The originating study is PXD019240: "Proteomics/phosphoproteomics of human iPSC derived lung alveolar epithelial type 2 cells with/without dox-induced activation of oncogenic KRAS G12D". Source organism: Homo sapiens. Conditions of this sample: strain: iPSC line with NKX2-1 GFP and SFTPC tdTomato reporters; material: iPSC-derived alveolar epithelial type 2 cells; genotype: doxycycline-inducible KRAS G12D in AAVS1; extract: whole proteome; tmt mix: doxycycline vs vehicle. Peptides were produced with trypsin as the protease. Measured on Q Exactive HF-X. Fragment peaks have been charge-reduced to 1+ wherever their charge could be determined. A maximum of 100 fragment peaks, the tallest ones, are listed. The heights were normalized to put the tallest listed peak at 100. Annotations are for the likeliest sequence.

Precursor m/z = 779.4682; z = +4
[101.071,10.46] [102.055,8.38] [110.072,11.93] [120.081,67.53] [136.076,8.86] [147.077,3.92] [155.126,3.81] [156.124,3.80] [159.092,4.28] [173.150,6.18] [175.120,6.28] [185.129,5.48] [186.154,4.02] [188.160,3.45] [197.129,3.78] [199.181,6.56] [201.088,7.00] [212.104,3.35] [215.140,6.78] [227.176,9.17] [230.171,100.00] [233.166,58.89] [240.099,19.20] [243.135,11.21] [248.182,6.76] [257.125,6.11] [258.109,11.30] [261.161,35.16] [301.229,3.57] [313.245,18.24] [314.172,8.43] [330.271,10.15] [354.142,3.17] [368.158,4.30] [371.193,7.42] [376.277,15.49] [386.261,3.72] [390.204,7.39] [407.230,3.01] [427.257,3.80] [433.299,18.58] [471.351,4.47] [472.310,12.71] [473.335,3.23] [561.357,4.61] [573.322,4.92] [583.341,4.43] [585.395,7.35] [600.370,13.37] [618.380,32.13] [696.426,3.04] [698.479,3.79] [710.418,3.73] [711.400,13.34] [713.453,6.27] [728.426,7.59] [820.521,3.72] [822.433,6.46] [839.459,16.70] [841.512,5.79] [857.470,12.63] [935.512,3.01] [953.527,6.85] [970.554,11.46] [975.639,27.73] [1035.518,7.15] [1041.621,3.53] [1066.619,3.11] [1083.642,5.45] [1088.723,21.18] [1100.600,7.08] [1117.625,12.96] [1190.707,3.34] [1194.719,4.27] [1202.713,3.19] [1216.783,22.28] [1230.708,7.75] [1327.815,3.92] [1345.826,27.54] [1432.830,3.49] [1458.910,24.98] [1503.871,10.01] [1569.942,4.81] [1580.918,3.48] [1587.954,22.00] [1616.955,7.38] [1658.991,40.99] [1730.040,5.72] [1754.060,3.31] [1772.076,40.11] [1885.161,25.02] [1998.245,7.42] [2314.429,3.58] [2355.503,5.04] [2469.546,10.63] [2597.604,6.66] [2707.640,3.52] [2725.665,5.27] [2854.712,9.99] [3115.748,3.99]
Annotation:
| m/z | ion |
|---|---|
| 376.277 | y1 +K(+229.16) |
| 433.299 | y2 +G |
| 561.357 | y3 +Q |
| 618.380 | y4 +G |
| 975.639 | y5 +K(+229.16) |
| 1088.723 | y6 +L |
| 1216.783 | y7 +Q |
| 1345.826 | y8 +E |
| 1458.910 | y9 +L |
| 1587.954 | y10 +E |
| 1658.991 | y11 +A |
| 1772.076 | y12 +L |
| 1885.161 | y13 +L |
| 1998.245 | y14 +I |
| 2355.503 | y15 +K(+229.16) |
| 2469.546 | y16 +N |
| 2597.604 | y17 +Q |
| 2725.665 | y18 +Q |
| 2854.712 | y19 +E |
| 261.161 | b2 +FL |
| 390.204 | b3 +E |
| 1117.625 | b7 |
| 1230.708 | b8 +I |
| 600.370 | y4-18 |
| 1327.815 | y8-18 |
| 1569.942 | y10-18 |
| 1754.060 | y12-18 |
| 2707.640 | y18-18 |
| 1100.600 | b7-17 |
| 233.166 | a2 |
| 1202.713 | a8 |
| 185.129 | internal LA |
| 199.181 | internal IL-28 |
| 201.088 | internal AE |
| 215.140 | internal LE-28 |
| 227.176 | internal IL |
| 240.099 | internal EQ-18 |
| 243.135 | internal LE |
| 257.125 | internal QQ |
| 258.109 | internal EQ |
| 314.172 | internal LAE |
| 371.193 | internal LEQ |
| 427.257 | internal LLAE |
| 471.351 | internal K(+229.16)I |
| 472.310 | internal NK(+229.16) |
| 585.395 | internal NK(+229.16)I |
| 698.479 | internal NK(+229.16)IL |
| 713.453 | internal QNK(+229.16)I |
| 728.426 | internal QQNK(+229.16) |
| 101.071 | Q immonium |
| 102.055 | E immonium |
| 120.081 | F immonium |
| 230.171 | intact tag |
Peptide call: FLEQQNK(+229.16)ILLAELEQLK(+229.16)GQGK(+229.16)
ID confidence: 99%
Modifications: a TMT 6/10/11-plex tag on K7, a TMT 6/10/11-plex tag on K17 and a TMT 6/10/11-plex tag on K21; Calculated mass: 3113.8421 Da; Precursor error: +0.5 ppm; Bonds covered: 19 of 20; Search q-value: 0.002; Protein's organism: Homo sapiens; Observed mass: 3113.844 Da; Residues whose order the peaks leave open: F1-L2